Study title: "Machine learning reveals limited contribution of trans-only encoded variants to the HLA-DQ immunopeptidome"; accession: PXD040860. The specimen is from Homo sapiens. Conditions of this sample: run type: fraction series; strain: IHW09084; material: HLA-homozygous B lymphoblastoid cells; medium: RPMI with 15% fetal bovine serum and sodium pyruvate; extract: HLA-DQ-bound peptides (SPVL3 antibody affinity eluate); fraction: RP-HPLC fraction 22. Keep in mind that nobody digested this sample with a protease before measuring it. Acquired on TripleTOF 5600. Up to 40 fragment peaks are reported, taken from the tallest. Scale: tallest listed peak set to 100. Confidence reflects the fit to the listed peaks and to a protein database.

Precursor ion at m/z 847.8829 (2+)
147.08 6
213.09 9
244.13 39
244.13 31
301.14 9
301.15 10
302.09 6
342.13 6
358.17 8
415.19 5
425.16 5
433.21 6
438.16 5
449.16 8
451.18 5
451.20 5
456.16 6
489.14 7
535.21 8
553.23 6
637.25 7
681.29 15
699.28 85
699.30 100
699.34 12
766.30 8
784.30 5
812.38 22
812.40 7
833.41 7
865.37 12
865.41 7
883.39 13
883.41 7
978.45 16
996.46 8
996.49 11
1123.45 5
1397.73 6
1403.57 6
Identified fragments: y(1)+ +Q at 147.08 | y(2)+ +P at 244.13 | y(3)+ +G at 301.15 | y(4)+ +G at 358.17 | y(7)+ +PDE at 699.30 | y(8)+ +I at 812.38 | b(4)+ at 451.18 | b(6)+ +EG at 637.25 | b(7)+ +F at 784.30 | b(8)+ +V at 883.39 | b(9)+ +I at 996.46 | y(7)-H2O+ at 681.29 | b(7)-H2O+ at 766.30 | b(8)-H2O+ at 865.37 | b(9)-H2O+ at 978.45 | internal PDE at 342.13 | internal EGFV at 433.21 | internal PDEGGP at 553.23
Top candidate: YATDEGFVIPDEGGPQ, 0.99
PTMs: none; Elemental formula: C75H107N17O28; Intensity explained: 52%; Bond coverage: 9 of 15; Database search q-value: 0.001; Source protein: Microtubule-associated protein RP/EB family member 1 (MAPRE1, Q15691); Location: 247-262; Protein's organism: Homo sapiens; Measured neutral mass: 1693.751 Da; Residues the ladder does not order: Y1-D4, E5-G6, P10-E12